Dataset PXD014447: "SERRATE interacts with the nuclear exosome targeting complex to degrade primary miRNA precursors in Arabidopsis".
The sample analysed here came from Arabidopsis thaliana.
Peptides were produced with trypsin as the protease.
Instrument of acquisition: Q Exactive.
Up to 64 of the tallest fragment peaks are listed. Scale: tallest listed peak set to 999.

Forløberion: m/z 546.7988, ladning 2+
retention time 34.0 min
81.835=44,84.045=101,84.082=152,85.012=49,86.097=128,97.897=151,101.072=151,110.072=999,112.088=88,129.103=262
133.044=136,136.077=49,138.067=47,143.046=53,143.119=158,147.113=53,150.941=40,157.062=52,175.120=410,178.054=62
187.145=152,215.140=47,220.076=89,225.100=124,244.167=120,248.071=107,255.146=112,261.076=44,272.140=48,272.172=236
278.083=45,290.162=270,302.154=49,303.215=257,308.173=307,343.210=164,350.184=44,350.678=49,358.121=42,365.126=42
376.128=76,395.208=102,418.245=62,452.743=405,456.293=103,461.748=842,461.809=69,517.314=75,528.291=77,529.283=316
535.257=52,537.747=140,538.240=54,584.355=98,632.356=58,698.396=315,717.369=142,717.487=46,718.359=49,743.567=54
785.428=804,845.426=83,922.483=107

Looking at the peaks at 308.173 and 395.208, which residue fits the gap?
The separation is 87.035, consistent with serine (S) at residue mass 87.032.

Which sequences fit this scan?
GLHSNQIAPR - 0.99

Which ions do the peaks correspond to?
175.120 y1 +R, 272.172 y2 +P, 343.210 y3 +A, 456.293 y4 +I, 584.355 y5 +Q, 698.396 y6 +N, 785.428 y7 +S, 922.483 y8 +H, 461.748 y8^2, 308.173 b3 +GLH, 395.208 b4 +S, 255.146 y2-NH3, 452.743 y8-H2O^2, 290.162 b3-H2O, 143.119 a2, 225.100 int. HS, 84.045 immonium Q-NH3, 86.097 immonium L/I, 101.072 immonium Q, 110.072 immonium H, 112.088 immonium R-NH3

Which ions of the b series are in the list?
b3 and b4.